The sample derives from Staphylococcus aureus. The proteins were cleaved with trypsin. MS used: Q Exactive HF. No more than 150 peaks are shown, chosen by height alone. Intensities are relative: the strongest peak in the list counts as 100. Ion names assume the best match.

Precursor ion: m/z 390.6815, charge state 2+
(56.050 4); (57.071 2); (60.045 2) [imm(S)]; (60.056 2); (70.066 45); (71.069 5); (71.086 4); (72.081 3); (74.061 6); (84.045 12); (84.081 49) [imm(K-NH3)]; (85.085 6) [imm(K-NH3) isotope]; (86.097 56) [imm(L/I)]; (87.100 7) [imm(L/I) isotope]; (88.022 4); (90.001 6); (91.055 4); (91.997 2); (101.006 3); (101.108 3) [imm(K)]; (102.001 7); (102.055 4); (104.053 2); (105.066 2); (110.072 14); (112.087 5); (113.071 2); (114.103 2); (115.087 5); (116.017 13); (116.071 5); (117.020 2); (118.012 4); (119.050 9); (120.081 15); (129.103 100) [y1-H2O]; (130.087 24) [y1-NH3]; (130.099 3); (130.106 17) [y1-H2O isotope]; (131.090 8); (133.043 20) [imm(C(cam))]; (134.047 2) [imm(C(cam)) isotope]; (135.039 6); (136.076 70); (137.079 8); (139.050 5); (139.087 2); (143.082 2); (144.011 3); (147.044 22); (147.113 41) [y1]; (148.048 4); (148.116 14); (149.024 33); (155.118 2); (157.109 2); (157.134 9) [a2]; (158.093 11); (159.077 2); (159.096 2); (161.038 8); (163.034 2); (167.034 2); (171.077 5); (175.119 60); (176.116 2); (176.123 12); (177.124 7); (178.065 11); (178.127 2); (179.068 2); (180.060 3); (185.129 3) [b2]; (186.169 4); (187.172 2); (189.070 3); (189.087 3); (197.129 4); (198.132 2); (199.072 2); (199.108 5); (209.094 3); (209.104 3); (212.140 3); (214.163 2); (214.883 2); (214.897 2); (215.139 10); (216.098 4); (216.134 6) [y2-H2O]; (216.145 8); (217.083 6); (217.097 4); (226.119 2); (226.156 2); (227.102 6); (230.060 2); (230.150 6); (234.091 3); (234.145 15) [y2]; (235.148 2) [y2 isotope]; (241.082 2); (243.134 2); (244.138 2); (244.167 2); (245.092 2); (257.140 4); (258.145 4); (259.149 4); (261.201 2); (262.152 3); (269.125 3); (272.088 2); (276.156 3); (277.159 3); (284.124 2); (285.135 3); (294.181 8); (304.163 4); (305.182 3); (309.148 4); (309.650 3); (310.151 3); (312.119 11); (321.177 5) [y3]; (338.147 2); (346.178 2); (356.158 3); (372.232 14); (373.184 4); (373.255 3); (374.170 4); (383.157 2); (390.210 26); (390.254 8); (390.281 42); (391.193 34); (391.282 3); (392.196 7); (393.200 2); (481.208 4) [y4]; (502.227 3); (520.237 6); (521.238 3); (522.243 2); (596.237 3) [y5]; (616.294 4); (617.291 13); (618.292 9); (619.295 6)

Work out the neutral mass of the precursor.
779.348 Da, obtained as 2 × (m/z − 1.00728).

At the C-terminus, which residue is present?
Lysine, written K.

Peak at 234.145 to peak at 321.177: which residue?
Taking the difference yields 87.032, in agreement with serine (S), residue mass 87.032.

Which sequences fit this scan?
{"LADC[Carbamidomethyl]SSK": "99%"}